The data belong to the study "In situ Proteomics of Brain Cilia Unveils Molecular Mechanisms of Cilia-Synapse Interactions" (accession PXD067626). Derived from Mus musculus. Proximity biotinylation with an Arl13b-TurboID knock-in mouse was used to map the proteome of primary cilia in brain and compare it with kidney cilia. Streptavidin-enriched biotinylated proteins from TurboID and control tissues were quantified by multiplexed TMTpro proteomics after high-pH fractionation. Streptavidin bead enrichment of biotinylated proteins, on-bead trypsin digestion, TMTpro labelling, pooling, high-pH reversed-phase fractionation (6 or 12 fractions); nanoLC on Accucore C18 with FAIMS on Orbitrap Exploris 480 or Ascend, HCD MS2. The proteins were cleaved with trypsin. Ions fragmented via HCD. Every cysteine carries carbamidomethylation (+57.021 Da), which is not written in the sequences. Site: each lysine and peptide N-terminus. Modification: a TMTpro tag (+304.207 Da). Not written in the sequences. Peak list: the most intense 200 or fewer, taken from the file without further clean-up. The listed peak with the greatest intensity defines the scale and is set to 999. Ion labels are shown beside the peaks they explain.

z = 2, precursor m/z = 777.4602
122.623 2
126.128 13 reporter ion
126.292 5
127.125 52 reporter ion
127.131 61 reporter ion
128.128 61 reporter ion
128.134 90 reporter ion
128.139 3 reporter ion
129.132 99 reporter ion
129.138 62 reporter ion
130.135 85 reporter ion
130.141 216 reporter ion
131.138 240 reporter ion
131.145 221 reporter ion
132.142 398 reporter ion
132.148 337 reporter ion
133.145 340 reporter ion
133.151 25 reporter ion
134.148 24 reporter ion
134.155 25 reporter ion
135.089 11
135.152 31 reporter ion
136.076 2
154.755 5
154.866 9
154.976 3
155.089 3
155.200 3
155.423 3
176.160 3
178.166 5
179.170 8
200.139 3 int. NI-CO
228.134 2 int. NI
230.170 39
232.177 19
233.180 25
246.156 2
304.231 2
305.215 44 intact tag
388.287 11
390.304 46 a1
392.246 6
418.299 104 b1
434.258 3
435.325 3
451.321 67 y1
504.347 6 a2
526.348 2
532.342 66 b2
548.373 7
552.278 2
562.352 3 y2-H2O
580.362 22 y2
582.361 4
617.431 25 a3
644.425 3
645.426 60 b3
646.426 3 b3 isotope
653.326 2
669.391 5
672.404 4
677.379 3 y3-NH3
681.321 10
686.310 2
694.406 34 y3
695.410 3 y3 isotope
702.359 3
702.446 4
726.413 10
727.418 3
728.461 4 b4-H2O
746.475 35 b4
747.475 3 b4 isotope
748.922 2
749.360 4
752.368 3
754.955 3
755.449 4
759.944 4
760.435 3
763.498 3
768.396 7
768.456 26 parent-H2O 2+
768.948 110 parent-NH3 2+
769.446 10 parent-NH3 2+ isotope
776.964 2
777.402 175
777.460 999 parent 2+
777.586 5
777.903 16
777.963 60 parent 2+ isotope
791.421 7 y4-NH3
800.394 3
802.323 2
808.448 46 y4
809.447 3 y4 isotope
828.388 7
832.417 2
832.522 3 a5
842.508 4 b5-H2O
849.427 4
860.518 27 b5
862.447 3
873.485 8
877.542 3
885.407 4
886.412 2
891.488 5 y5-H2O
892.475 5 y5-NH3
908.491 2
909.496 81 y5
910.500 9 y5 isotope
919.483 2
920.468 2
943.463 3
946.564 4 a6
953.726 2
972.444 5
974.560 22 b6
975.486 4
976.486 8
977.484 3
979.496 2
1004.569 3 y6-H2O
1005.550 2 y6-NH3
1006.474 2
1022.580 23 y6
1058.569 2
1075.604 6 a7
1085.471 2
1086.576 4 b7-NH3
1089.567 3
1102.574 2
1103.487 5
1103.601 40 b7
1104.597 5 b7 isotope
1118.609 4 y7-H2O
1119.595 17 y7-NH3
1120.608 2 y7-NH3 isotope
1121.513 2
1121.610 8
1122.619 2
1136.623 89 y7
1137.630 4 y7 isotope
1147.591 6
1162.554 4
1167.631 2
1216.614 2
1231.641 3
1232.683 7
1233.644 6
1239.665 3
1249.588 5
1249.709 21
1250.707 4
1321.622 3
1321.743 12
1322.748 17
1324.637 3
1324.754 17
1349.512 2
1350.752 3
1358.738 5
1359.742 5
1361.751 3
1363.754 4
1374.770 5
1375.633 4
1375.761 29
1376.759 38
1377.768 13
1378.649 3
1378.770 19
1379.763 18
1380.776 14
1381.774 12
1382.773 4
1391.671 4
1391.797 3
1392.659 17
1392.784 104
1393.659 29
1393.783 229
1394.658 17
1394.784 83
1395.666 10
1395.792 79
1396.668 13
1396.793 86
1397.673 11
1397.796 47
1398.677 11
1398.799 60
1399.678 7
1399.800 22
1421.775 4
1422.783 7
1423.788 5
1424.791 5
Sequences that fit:
- INITNNEK (confident, 99%)
Molecular formula: C55[13C]14H118N14[15N]4O21
Calculated mass: 1552.9070 Da
Mass error: -0.7 ppm
Bond coverage: 7 of 7
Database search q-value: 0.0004
From protein: Casein kinase II subunit alpha (Csnk2a1, Q60737)
Protein positions: 57-64
Organism: Mus musculus
Peptide ends: one end was not made by the enzyme